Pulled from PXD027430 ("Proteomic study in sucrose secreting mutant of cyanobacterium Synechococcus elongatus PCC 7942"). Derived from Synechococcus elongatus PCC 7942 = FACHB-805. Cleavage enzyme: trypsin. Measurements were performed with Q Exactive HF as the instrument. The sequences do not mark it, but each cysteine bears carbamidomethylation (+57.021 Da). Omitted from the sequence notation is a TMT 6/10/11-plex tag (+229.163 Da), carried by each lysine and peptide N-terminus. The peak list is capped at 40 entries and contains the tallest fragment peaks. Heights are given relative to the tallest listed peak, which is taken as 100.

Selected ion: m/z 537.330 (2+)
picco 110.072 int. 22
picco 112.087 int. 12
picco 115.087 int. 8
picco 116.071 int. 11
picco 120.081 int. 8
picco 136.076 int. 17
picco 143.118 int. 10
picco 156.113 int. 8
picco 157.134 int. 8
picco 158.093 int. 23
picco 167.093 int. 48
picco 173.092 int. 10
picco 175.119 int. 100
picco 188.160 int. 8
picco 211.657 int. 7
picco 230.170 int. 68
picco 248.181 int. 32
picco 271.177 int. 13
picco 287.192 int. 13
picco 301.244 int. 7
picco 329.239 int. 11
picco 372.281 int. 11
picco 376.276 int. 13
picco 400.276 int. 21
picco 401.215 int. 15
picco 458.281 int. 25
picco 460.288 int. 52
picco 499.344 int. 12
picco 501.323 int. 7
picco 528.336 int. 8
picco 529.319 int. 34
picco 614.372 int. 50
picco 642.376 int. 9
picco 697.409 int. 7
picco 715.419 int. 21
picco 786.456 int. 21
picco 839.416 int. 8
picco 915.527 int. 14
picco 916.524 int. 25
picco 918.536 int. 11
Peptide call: GLVDTALR 0.99
Theoretical neutral mass: 1072.6443 Da; Explained intensity: 54%
What each peak is: 112.087 = imm R-17; 158.093 = y1-17; 173.092 = int. TA; 175.119 = y1; 230.170 = cleaved tag; 271.177 = y2-17; 287.192 = b1; 372.281 = a2; 400.276 = b2; 460.288 = y4; 499.344 = b3; 614.372 = b4; 697.409 = b5-18; 715.419 = b5; 786.456 = b6